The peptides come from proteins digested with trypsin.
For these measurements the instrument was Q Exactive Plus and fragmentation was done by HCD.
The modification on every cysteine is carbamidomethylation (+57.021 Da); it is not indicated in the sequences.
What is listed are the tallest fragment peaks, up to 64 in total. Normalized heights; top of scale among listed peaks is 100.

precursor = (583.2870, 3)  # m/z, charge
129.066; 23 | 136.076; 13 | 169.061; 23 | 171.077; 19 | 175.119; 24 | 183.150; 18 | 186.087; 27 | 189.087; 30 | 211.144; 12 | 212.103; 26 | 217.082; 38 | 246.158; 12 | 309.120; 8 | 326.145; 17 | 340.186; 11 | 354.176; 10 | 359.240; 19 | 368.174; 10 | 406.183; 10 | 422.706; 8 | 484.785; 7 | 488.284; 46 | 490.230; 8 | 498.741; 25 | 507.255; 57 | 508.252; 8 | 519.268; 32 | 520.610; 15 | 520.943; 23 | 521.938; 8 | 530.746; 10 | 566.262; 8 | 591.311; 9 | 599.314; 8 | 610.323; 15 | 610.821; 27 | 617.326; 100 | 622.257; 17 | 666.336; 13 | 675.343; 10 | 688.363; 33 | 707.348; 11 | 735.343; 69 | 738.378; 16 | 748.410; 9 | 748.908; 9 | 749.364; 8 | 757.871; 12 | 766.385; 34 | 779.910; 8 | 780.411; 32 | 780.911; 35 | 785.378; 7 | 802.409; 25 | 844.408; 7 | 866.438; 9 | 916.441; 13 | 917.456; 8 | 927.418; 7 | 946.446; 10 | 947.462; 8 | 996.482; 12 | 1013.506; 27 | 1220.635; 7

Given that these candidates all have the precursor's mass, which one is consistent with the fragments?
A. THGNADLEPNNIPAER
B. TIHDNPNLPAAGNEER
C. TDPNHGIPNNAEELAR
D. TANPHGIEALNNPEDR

The answer is TDPNHGIPNNAEELAR, option C. How many b and y ions does each candidate match? 1 for A, 1 for B, 18 for C and 1 for D.

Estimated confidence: very strong
Peak labels: 175.119: y1, 183.150: internal-IP-CO, 186.087: internal-NA, 189.087: a2, 211.144: internal-IP, 212.103: internal-PN, 217.082: b2, 246.158: y2, 326.145: internal-PNN, 359.240: y3, 368.174: b7^2+, 406.183: internal-PNHG, 488.284: y4, 498.741: y9-NH3^2+, 507.255: y9^2+, 519.268: internal-PNHGI, 530.746: b10^2+, 566.262: b11^2+, 599.314: y5-H2O, 617.326: y5, 622.257: b6, 688.363: y6, 707.348: a7, 735.343: b7, 757.871: y14-NH3^2+, 766.385: y14^2+, 785.378: y7-NH3, 802.409: y7, 916.441: y8, 946.446: b9, 996.482: y9-NH3, 1013.506: y9